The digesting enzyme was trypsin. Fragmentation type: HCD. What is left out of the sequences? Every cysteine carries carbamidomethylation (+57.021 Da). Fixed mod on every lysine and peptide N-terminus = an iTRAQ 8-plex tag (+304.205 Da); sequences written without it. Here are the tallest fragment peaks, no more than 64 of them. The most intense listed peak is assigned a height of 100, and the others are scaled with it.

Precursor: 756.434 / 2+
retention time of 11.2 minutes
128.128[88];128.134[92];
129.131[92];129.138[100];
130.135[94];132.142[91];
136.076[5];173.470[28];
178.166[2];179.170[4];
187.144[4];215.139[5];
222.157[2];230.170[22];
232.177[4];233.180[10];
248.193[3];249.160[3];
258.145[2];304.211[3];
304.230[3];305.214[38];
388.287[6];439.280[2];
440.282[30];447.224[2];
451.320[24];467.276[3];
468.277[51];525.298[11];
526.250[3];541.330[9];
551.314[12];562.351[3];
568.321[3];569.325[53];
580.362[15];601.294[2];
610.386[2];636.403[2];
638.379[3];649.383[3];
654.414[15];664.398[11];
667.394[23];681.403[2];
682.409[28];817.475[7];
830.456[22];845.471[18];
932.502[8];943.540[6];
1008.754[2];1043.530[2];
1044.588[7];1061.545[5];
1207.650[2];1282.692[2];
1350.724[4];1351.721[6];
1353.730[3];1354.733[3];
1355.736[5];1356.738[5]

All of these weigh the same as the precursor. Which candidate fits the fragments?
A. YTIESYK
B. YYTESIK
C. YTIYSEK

C - YTIYSEK. Matches (b and y ions) = 8 for A, 4 for B and 12 for C.

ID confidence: very strong, 99%
Fragment assignments:
451.320	y1
580.362	y2
667.394	y3
830.456	y4
943.540	y5
1044.588	y6
468.277	b1
569.325	b2
682.409	b3
845.471	b4
932.502	b5
1061.545	b6
562.351	y2-H2O
649.383	y3-H2O
551.314	b2-H2O
664.398	b3-H2O
1043.530	b6-H2O
440.282	a1
541.330	a2
654.414	a3
817.475	a4
136.076	Y immonium
305.214	intact tag